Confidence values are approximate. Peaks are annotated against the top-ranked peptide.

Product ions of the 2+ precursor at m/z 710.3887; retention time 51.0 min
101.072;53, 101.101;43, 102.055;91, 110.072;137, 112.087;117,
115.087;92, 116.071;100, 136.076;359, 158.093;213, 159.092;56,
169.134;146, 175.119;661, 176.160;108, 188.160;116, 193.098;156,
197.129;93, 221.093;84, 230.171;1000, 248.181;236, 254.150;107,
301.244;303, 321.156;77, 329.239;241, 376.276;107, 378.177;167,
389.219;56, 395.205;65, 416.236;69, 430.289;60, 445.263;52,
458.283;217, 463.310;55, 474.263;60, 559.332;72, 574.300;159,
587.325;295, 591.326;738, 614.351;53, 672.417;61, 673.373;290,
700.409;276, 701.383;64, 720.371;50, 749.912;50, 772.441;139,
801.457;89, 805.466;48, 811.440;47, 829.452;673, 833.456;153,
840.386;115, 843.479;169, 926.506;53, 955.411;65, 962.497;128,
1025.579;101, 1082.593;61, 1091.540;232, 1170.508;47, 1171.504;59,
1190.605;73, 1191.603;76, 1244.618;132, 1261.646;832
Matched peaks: {"175.119": "y1", "395.205": "y3", "591.326": "y5", "720.371": "y6", "833.456": "y7", "962.497": "y8", "1091.540": "y9", "329.239": "b1", "458.283": "b2", "587.325": "b3", "700.409": "b4", "829.452": "b5", "926.506": "b6", "1025.579": "b7", "1082.593": "b8", "158.093": "y1-NH3", "321.156": "y2-NH3", "378.177": "y3-NH3", "574.300": "y5-NH3", "811.440": "b5-H2O", "301.244": "a1", "430.289": "a2", "559.332": "a3", "672.417": "a4", "801.457": "a5", "701.383": "parent-H2O++", "169.134": "internal-PV-CO", "193.098": "internal-GY-CO", "197.129": "internal-PV", "221.093": "internal-GY", "254.150": "internal-PVG", "102.055": "immonium E", "112.087": "immonium R-NH3", "136.076": "immonium Y", "230.171": "tag ion"}
Hits:
1) [TMT6plex]-VEELEPVGYR (confidence 99%)
Formula: C61[13C]4H103N14[15N]O20
Precursor mass error: +1.4 ppm
Source protein: Ig-like domain-containing protein (thy1, A0A669EB83)
Location: 109-118
Organism: Oreochromis niloticus
Measured neutral mass: 1418.763 Da
Order taken from the database: none

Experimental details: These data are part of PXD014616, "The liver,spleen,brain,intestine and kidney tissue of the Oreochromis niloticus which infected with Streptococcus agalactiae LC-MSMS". The sample comes from Oreochromis niloticus niloticus. Conditions of this sample: fraction: 5. The protease here was trypsin. Spectra were acquired by HCD fragmentation; the instrument was Q Exactive.